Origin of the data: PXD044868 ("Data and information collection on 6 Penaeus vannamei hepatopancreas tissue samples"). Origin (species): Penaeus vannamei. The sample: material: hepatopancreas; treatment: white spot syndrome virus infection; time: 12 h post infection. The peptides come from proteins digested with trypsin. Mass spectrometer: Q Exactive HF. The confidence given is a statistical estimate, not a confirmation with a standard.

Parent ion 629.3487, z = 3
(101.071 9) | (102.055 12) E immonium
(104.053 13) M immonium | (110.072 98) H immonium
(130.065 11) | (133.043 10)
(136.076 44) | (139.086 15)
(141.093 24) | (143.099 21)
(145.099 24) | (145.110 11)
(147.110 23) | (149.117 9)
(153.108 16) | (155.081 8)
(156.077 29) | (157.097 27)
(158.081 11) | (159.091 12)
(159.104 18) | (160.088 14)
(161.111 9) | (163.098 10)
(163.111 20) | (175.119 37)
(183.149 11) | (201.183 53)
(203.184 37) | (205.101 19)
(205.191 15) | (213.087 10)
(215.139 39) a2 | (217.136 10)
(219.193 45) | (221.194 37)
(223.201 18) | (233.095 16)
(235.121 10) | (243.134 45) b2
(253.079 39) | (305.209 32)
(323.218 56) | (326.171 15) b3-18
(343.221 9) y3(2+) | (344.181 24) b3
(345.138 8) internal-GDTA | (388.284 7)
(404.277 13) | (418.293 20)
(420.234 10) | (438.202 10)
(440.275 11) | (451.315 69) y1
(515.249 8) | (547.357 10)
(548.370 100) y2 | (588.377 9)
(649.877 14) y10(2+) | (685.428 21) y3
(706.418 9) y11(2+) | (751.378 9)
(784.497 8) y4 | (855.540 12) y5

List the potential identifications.
IETMLGDTAVAVHPK(+304.21) (0.99)

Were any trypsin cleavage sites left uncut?
Zero.